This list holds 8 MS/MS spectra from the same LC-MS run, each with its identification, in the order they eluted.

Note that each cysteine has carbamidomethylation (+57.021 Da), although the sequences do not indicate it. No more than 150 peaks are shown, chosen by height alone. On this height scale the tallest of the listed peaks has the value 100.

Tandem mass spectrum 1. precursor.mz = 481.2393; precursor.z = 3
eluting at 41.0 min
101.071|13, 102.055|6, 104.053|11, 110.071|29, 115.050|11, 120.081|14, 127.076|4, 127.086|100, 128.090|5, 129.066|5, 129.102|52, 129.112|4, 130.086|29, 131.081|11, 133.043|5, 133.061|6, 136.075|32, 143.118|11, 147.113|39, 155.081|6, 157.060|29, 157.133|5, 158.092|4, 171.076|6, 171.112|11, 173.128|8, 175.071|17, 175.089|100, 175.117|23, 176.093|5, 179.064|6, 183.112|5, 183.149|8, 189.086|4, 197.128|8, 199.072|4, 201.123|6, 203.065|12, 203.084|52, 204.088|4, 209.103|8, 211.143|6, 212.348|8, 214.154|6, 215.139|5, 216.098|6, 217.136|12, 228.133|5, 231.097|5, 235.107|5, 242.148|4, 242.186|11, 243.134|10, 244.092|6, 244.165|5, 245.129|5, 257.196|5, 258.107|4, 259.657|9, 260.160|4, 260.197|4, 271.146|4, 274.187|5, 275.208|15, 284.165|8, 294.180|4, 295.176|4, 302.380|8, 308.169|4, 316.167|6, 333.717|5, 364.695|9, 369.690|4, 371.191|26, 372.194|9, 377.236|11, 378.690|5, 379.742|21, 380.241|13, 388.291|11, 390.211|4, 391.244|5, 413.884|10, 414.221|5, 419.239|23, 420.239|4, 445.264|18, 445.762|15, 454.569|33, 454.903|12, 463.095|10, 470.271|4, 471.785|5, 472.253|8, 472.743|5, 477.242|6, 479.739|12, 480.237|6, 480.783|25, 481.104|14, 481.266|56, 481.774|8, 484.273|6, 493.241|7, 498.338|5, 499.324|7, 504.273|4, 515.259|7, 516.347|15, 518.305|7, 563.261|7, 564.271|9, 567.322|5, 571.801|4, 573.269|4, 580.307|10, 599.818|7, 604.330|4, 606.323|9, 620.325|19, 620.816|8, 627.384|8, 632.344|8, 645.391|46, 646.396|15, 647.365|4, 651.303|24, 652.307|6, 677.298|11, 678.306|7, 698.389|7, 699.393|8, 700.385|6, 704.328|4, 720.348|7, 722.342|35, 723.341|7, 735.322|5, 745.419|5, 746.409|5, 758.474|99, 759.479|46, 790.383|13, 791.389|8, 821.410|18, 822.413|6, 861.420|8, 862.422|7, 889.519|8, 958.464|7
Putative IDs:
1) SDPLAHVASSSQSR	probable, 90%
Precursor mass error: +0.2 ppm
Protein: Potassium channel subfamily T member 1 (Kcnt1, Q6ZPR4)
Peak annotations: y7 = 722.342, imm H = 110.071, y6 = 651.303, y1 = 175.117, y12(2+) = 620.325, y8 = 821.410, a2 = 175.071, imm Q = 101.071, b2 = 203.065, y12(3+) = 413.884, y3-H2O = 372.194, y5 = 564.271, y10(2+) = 515.259, y7 M+1 = 723.341, y9 = 958.464, y4 = 477.242, y8 M+1 = 822.413, y6 M+1 = 652.307, y2-NH3 = 245.129, y12(3+) M+1 = 414.221, y11(2+) = 571.801, y3 = 390.211, y1-NH3 = 158.092, y7-H2O = 704.328, imm R = 129.112
Likely interfering peptide: AMLEQLKK (2+, m/z 480.78): y1 = 147.113, b2 = 203.084, y2 = 275.208, b3 = 316.167, y3 = 388.291, y4 = 516.347, b5 = 573.269, y5 = 645.391, y6 = 758.474, y7 = 889.519

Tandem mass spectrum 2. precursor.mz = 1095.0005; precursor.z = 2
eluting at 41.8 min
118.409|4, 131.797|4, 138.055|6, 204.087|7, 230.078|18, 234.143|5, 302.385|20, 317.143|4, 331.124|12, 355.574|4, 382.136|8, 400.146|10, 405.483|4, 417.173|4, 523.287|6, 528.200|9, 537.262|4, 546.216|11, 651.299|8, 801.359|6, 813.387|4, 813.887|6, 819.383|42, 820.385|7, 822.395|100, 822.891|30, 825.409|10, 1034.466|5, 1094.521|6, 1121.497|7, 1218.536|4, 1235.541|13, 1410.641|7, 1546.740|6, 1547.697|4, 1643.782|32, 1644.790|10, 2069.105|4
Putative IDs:
1) NDTSQPPTLNSSQPANSTDSK	secure, 99%
Precursor mass error: -0.7 ppm
Protein: SH3 and multiple ankyrin repeat domains protein 2 (Shank2, Q80Z38)
Peak annotations: y16(2+) = 822.395, y8 = 819.383, y16 = 1643.782, y16(2+) M+1 = 822.891, b2 = 230.078, y12 = 1235.541, b3 = 331.124, b5 = 546.216, y16 M+1 = 1644.790, b4-H2O = 400.146, b5-H2O = 528.200, y6 = 651.299, y11 = 1121.497, y8 M+1 = 820.385, int. PPTLN = 523.287, y8-H2O = 801.359, y15 = 1546.740, y16-NH3(2+) = 813.887, y10 = 1034.466, y2 = 234.143, y5 = 537.262, int. NSSQ = 417.173, y16-H2O(2+) = 813.387, int. TSQ = 317.143, y12-NH3 = 1218.536

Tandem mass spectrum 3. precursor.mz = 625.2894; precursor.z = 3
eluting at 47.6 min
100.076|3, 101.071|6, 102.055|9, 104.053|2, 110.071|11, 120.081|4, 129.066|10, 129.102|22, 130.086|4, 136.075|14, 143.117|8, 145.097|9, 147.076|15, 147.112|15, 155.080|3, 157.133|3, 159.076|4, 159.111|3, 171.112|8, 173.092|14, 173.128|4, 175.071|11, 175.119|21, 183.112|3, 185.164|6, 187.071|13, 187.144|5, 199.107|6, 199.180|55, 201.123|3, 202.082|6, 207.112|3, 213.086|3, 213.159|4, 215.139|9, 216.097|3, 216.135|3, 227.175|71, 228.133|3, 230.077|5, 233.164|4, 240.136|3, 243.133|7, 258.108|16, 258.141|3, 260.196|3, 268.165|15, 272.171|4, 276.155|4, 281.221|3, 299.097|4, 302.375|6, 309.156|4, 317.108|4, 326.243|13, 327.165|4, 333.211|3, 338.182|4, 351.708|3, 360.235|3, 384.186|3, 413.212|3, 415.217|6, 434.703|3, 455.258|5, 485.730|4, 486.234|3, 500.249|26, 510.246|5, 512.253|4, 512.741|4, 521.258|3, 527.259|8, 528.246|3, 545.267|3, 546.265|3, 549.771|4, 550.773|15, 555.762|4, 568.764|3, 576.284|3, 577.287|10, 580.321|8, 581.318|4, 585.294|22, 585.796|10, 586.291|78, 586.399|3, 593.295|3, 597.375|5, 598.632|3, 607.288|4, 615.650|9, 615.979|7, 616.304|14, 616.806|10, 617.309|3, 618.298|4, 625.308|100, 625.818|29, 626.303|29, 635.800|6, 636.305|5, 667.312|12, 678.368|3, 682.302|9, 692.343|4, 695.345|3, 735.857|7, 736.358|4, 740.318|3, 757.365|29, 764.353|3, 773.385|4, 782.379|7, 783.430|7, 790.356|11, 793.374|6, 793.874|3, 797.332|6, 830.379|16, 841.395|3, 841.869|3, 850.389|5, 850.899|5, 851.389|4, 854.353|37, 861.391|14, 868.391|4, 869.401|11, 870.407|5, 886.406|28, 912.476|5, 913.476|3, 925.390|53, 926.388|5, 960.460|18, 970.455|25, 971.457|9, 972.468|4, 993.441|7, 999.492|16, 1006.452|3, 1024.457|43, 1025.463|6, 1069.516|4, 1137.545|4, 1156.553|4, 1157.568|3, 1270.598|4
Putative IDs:
1) SSNDSLNSVTSSDGYGKR	secure, 99%
Precursor mass error: +0.8 ppm
Peak annotations: y9 = 970.455, y1 = 175.119, a2 = 147.076, imm Y = 136.075, b2 = 175.071, y8 = 869.401, y9 M+1 = 971.457, y5 = 580.321, y14(2+) = 735.857, y7 = 782.379, y15(2+) = 793.374, y12(2+) = 635.800, y12(2+) M+1 = 636.305, y8 M+1 = 870.407, y11 = 1156.553, y14(2+) M+1 = 736.358, y9(2+) = 485.730, y10 = 1069.516, y13(2+) = 692.343, y9 M+2 = 972.468, y5 M+1 = 581.318, y12 = 1270.598, b17-NH3(2+) = 841.869, y7-H2O = 764.353, y15(2+) M+1 = 793.874, y6 = 695.345, y9(2+) M+1 = 486.234, y3 = 360.235, y11 M+1 = 1157.568
Likely interfering peptide: ILVAGDSM[Oxidation]DSVK (2+, m/z 625.82): y1 = 147.112, b2 = 227.175, b3 = 326.243, y3 = 333.211, y6 = 682.302, y7 = 797.332, y8 = 854.353, y9 = 925.390, y10 = 1024.457, y11 = 1137.545

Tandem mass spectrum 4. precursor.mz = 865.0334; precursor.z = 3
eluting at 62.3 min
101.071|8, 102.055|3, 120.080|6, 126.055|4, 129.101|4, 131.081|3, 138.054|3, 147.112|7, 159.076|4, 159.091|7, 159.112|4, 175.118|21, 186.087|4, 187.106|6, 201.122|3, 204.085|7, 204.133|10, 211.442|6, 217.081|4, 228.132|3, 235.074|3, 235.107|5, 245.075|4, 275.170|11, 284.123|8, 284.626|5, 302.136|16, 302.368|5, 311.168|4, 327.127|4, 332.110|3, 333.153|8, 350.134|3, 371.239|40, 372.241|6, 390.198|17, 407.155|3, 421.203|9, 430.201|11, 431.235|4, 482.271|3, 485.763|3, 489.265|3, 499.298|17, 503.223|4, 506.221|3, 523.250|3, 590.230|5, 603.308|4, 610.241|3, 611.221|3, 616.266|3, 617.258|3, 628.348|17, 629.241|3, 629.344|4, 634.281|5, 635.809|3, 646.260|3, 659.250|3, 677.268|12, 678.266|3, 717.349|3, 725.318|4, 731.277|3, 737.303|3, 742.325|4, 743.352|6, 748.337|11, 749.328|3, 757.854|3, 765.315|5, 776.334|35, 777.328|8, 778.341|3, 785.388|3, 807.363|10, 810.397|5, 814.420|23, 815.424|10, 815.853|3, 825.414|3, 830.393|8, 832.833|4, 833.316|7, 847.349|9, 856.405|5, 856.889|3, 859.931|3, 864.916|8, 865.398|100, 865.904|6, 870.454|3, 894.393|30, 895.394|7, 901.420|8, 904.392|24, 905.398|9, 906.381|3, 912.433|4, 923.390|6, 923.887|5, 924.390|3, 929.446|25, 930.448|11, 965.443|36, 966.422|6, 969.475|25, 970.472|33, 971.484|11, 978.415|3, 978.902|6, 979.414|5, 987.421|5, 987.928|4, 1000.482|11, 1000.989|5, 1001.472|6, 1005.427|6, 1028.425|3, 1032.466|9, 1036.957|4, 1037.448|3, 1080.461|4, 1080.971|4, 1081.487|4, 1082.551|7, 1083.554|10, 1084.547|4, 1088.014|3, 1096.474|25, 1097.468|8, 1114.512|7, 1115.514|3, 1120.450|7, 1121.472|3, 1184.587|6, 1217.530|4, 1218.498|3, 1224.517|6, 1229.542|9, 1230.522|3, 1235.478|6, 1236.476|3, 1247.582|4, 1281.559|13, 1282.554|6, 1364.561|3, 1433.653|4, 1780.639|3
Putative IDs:
1) RSADCSVQTDDEDNADWEQPVR	secure, 99%
Precursor mass error: +0.0 ppm
Protein: Protein bassoon (Bsn, O88737)
Peak annotations: y3 = 371.239, b7 = 776.334, y7 = 929.446, b8 = 904.392, y6 = 814.420, y1 = 175.118, y5 = 628.348, y4 = 499.298, b6 = 677.268, y7 M+1 = 930.448, a7 = 748.337, y8 = 1000.482, b4 = 430.201, y6 M+1 = 815.424, b8 M+1 = 905.398, y10 = 1229.542, imm Q = 101.071, b7 M+1 = 777.328, imm W = 159.091, b10 = 1120.450, y9 = 1114.512, b9 = 1005.427, y8 M+1 = 1001.472, b11 = 1235.478, y3 M+1 = 372.241, b5 = 590.230, b9-H2O = 987.421, y5 M+1 = 629.344, y7-NH3 = 912.433, b9(2+) = 503.223, b15(2+) = 832.833, b7 M+2 = 778.341, b10 M+1 = 1121.472, imm E = 102.055, b11 M+1 = 1236.476, y9 M+1 = 1115.514, b6-H2O = 659.250, int. TDD = 332.110, b13-H2O(2+) = 731.277, y12(2+) = 737.303, b6 M+1 = 678.266, a7 M+1 = 749.328, b12 = 1364.561, y4-NH3 = 482.271
Likely interfering peptide: VSDFGQMASGM[Oxidation]NVDAGK (2+, m/z 865.38): y1 = 147.112, b2 = 187.106, y2 = 204.133, y3 = 275.170, b3 = 302.136, y4 = 390.198, y5 = 489.265, b5 = 506.221, y6 = 603.308, b6 = 634.281, b7 = 765.315, y8 = 807.363, y9 = 894.393, b9 = 923.390, y10 = 965.443, y11 = 1096.474, y12 = 1224.517, y13 = 1281.559

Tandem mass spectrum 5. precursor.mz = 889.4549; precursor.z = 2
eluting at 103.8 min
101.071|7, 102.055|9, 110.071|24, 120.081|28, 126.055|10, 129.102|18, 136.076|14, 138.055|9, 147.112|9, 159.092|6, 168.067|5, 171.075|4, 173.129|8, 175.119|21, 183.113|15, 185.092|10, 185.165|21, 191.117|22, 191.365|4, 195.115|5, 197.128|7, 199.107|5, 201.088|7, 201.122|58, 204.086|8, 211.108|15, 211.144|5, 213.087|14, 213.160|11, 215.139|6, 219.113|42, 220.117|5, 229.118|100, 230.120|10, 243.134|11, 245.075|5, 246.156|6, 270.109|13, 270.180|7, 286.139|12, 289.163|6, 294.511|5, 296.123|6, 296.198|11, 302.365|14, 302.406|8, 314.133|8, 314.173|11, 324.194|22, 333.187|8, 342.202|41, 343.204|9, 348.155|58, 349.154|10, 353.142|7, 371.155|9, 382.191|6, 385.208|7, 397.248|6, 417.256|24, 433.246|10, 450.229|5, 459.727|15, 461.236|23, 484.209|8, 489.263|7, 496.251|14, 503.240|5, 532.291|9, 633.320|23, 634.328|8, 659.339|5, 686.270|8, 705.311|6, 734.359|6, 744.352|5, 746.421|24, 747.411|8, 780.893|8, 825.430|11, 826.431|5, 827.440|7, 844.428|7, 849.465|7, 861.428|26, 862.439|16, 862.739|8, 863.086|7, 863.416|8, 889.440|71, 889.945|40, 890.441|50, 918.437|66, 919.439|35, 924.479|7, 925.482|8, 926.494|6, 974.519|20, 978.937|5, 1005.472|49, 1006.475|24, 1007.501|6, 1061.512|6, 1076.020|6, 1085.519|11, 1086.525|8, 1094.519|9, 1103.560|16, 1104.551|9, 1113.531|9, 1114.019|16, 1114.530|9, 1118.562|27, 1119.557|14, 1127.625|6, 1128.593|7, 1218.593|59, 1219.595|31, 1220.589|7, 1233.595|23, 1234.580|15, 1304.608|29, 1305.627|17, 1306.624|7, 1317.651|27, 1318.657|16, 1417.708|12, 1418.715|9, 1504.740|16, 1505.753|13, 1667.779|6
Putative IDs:
1) FAELVDELDLTDKNR	secure, 99%
Precursor mass error: +3.3 ppm
Peak annotations: precursor(2+) = 889.440, y10 = 1218.593, b3 = 348.155, precursor(2+) M+2 = 890.441, b2 = 219.113, precursor(2+) M+1 = 889.945, y10 M+1 = 1219.595, imm F = 120.081, y11 = 1317.651, y7 = 861.428, y6 = 746.421, y3 = 417.256, b4 = 461.236, y5 = 633.320, a2 = 191.117, y1 = 175.119, y8 = 974.519, y9 = 1103.560, y11 M+1 = 1318.657, y7 M+1 = 862.439, y9-H2O = 1085.519, int. AEL = 314.173, a4 = 433.246, b3 M+1 = 349.154, y9 M+1 = 1104.551, y4 = 532.291, imm E = 102.055, y9-H2O M+1 = 1086.525, y5 M+1 = 634.328, y10 M+2 = 1220.589, y7-NH3 = 844.428, y2 = 289.163, b2 M+1 = 220.117, y11(2+) = 659.339
Likely interfering peptide: EVIVGPDTTSYSLADLSPSTHYSAR (3+, m/z 889.44): b2 = 229.118, y2 = 246.156, y3 = 333.187, b3 = 342.202, y4 = 496.251, y6 = 734.359, y8 = 918.437, y9 = 1005.472, y10 = 1118.562, y11 = 1233.595, y12 = 1304.608, y13 = 1417.708, y14 = 1504.740, y15 = 1667.779

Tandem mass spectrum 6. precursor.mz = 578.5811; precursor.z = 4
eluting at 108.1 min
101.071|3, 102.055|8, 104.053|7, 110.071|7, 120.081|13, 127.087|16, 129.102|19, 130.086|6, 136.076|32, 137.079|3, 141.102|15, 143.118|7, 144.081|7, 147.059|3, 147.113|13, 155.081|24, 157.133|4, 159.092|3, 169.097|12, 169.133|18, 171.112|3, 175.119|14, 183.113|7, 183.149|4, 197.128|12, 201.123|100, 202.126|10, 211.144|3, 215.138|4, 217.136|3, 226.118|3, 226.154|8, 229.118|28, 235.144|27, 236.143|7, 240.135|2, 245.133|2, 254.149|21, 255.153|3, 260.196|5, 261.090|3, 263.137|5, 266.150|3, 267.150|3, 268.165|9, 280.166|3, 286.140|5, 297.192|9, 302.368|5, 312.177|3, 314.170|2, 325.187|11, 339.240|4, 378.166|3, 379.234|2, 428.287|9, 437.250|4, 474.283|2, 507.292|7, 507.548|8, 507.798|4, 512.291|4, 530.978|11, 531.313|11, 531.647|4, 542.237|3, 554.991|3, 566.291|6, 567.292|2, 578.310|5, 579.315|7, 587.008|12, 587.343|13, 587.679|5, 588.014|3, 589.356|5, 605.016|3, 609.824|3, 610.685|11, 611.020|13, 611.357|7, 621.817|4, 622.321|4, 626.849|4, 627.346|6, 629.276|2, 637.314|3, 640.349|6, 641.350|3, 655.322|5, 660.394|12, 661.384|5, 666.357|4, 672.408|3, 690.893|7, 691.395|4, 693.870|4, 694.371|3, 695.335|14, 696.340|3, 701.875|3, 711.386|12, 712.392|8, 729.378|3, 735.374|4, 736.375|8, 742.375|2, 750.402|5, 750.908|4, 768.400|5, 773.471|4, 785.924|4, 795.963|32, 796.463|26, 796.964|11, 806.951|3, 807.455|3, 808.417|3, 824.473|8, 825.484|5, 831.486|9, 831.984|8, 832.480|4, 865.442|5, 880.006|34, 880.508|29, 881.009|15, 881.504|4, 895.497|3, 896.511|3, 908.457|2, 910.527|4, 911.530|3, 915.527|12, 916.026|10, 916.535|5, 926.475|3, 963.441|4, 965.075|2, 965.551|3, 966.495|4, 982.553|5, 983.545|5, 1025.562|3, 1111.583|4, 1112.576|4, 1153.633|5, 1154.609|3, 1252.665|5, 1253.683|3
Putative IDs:
1) DLGPVAPAPIKVQDHIASELLK	secure, 99%
Precursor mass error: +0.2 ppm
Protein: Microtubule-associated protein 6 (Map6, Q7TSJ2)
Peak annotations: a2 = 201.123, y16(2+) = 880.006, y14(2+) = 795.963, y16(2+) M+1 = 880.508, b2 = 229.118, y14(2+) M+1 = 796.463, int. GPV = 254.149, y1-H2O = 129.102, y16(2+) M+2 = 881.009, y1 = 147.113, y17(3+) M+1 = 611.020, y16(3+) M+1 = 587.343, y17(2+) = 915.527, y16(3+) = 587.008, y6 = 660.394, y14(2+) M+2 = 796.964, int. GPVA = 325.187, y17(3+) = 610.685, y14(3+) = 530.978, y14(3+) M+1 = 531.313, a2 M+1 = 202.126, y17(2+) M+1 = 916.026, int. LGP = 268.165, y15(2+) = 831.486, imm E = 102.055, y15(2+) M+1 = 831.984, y19(4+) M+1 = 507.548, y17(3+) M+2 = 611.357, imm H = 110.071, y19(4+) = 507.292, y12(2+) = 690.893, y1-NH3 = 130.086, y11(2+) M+1 = 627.346, y2 = 260.196, y5 = 589.356, y16(3+) M+2 = 587.679, y17(2+) M+2 = 916.535, y10 = 1153.633, b3 = 286.140, y14(3+) M+2 = 531.647, y7 = 773.471, y15(2+) M+2 = 832.480, y12(2+) M+1 = 691.395, y19(4+) M+2 = 507.798, y11(2+) = 626.849, int. PIK = 339.240, y16(2+) M+3 = 881.504, y8 = 910.527, y9 = 1025.562, int. GPV M+1 = 255.153, imm Q = 101.071, y16(3+) M+3 = 588.014, y8 M+1 = 911.530, int. PAP = 266.150, int. APA = 240.135, y18(2+) = 965.075, int. PAPI = 379.234
Likely interfering peptide: YVDLMESAIAQSIHR (3+, m/z 578.30): y1 = 175.119, b2 = 263.137, y2 = 312.177, b3 = 378.166, y4 = 512.291, y5 = 640.349, y6 = 711.386, y7 = 824.473, y8 = 895.497, y9 = 982.553, y10 = 1111.583

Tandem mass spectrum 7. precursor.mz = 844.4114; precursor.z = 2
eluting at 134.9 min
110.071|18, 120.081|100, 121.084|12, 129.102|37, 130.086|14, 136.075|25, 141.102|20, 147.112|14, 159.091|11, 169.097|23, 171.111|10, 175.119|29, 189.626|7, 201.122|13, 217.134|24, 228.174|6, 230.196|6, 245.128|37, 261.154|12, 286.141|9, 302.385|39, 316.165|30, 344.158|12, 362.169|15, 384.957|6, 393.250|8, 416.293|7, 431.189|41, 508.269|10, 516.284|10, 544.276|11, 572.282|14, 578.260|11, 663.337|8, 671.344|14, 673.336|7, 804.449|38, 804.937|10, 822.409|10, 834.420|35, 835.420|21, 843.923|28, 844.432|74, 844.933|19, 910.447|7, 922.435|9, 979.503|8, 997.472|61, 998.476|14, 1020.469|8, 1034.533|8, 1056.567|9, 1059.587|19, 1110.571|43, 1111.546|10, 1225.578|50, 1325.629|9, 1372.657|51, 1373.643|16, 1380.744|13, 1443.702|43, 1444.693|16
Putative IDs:
1) FPAFDIYYVYSFR	secure, 99%
Precursor mass error: +0.0 ppm
Peak annotations: imm F = 120.081, y7 = 997.472, y10 = 1372.657, y9 = 1225.578, y11 = 1443.702, y8 = 1110.571, int. PAFD = 431.189, b2 = 245.128, y6 = 834.420, b3 = 316.165, y1 = 175.119, imm Y = 136.075, a2 = 217.134, int. PA = 169.097, y6 M+1 = 835.420, int. PA-CO = 141.102, y10 M+1 = 1373.643, y11 M+1 = 1444.693, y4 = 572.282, y7 M+1 = 998.476, y5 = 671.344, imm F M+1 = 121.084, int. PAFDI = 544.276, b5 = 578.260, b6-H2O = 673.336

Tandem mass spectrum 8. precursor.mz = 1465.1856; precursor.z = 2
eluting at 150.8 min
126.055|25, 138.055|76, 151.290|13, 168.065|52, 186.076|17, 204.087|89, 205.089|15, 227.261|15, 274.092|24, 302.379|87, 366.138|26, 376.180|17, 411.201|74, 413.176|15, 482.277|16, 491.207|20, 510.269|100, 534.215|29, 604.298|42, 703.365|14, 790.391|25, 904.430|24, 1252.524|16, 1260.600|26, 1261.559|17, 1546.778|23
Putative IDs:
1) [Gln->pyro-Glu]-QWIVFDGDVDPEWVENLNSVLDDNK	probable, 90%
Precursor mass error: +3.8 ppm
Peak annotations: b4 = 510.269, b3 = 411.201, y11 = 1260.600, y7 = 790.391, y8 = 904.430, y4 = 491.207, y3 = 376.180, a4 = 482.277, int. PEW = 413.176, y6 = 703.365

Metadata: Species in the dataset: Mus musculus and Rattus norvegicus. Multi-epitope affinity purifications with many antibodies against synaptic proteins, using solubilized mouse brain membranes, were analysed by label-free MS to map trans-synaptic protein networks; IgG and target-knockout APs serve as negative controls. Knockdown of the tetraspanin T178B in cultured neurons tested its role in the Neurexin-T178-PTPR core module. The protease here was trypsin. Fragmented using HCD.